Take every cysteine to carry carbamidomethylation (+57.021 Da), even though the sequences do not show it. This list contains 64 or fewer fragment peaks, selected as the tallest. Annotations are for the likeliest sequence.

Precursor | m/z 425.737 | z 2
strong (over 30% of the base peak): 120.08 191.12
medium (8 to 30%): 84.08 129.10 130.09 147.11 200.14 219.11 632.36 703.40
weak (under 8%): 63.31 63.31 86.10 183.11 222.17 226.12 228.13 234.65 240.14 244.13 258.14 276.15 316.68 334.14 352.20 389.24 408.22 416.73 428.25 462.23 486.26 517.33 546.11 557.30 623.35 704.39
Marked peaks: y1 (147.11) | y2 (276.15) | y3 (389.24) | y4 (517.33) | y5 (632.36) | y5++ (316.68) | y6 (703.40) | y6++ (352.20) | b2 (219.11) | b3 (334.14) | b4 (462.23) | y1-H2O (129.10) | y1-NH3 (130.09) | y2-H2O (258.14) | a2 (191.12) | parent-H2O++ (416.73) | internal DK (244.13) | internal ADKL (428.25) | immonium K-NH3 (84.08) | immonium L/I (86.10) | immonium F (120.08)
Proposed sequence: FADKLEK, probability 0.99
Modifications: none
Elemental formula: C39H63N9O12
Matched intensity: 87%
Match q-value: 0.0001
Source protein: Isocitrate dehydrogenase [NADP] (PSYICH_LOCUS5210, A0A9P0CM69)
Protein's organism: Psylliodes chrysocephalus

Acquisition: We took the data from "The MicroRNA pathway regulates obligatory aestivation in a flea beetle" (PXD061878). Taxonomy: Psylliodes chrysocephalus. Conditions of this sample: material: whole body, adult females (pool of 4). Digestion of the proteins employed trypsin. Which instrument and fragmentation? Q Exactive and HCD.